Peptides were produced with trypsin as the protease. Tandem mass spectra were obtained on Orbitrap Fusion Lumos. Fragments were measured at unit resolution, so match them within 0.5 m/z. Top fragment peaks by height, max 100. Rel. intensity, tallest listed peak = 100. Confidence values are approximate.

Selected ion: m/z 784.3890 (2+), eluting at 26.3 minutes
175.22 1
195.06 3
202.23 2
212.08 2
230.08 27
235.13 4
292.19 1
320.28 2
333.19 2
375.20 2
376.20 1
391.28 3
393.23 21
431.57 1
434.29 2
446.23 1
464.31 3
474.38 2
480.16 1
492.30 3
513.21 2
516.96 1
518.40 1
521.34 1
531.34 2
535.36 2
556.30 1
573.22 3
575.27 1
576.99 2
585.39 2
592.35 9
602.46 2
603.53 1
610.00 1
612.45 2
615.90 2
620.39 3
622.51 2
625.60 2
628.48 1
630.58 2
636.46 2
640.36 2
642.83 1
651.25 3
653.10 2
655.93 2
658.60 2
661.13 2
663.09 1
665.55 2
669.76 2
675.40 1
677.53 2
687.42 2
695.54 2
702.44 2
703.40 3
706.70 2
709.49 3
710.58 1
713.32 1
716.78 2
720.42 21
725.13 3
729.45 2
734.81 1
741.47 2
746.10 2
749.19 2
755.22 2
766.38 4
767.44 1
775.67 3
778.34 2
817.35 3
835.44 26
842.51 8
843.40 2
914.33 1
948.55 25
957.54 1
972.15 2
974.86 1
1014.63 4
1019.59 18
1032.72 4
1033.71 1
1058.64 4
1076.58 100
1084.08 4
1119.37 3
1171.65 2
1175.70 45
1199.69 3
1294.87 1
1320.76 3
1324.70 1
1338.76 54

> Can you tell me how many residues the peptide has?
15 amino acid residues.

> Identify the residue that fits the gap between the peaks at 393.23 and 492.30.
The gap comes to 99.07. The residue that fits is valine (V), residue mass 99.07.

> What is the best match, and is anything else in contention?
1. TQYVGAIDQGTTGTR	99%

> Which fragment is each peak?
230.08	b2
375.20	b3-H2O
393.23	b3
464.31	a4
492.30	b4
592.35	y6
602.46	b6-H2O
620.39	b6
703.40	y7-NH3
720.42	y7
775.67	precursor-H2O^2+
817.35	y8-H2O
835.44	y8
948.55	y9
1019.59	y10
1058.64	y11-H2O
1076.58	y11
1175.70	y12
1320.76	y13-H2O
1338.76	y13